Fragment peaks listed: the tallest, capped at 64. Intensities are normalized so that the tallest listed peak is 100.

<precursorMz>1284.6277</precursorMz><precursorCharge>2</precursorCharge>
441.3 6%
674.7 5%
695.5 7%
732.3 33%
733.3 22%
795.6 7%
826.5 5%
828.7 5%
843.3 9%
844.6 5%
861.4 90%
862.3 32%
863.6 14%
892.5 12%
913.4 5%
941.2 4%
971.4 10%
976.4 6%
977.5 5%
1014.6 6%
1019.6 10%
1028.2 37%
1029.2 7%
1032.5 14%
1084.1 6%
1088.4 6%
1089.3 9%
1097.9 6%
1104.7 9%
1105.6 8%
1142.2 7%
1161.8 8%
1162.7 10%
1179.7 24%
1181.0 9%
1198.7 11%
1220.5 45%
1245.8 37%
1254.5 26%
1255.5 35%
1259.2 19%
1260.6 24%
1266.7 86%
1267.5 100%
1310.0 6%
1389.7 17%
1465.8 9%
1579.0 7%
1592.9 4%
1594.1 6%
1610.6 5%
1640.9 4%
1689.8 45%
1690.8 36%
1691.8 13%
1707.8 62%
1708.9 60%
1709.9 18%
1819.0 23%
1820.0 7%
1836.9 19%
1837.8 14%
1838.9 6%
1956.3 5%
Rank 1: EGVVEITGKHEERQDEHGYISR
P(correct): 99%
Modified residues: none; Calculated monoisotopic mass: 2567.2364 Da; Error: +1.7 ppm; Matched intensity: 54%; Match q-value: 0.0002; Stretches of unproven order: G2-V3, V4-E5, T7-G8, K9-E11, H17-R22
Annotated peaks:
* 695.5 = y11^2
* 732.3 = y6
* 861.4 = y7
* 862.3 = y7 M+1
* 892.5 = y14^2
* 971.4 = y16^2
* 976.4 = y8
* 1028.2 = y17^2
* 1032.5 = b10-H2O
* 1104.7 = y9
* 1142.2 = y19^2
* 1161.8 = b11-H2O
* 1162.7 = b11-NH3
* 1179.7 = b11
* 1220.5 = y21^2
* 1260.6 = y10
* 1389.7 = y11
* 1592.9 = b14
* 1689.8 = b15-H2O
* 1690.8 = b15-H2O M+1
* 1707.8 = b15
* 1708.9 = b15 M+1
* 1819.0 = b16-H2O
* 1820.0 = b16-H2O M+1
* 1836.9 = b16
* 1837.8 = b16 M+1

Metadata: Protease: trypsin. Fragment masses are of low resolution, good to about 0.5 m/z.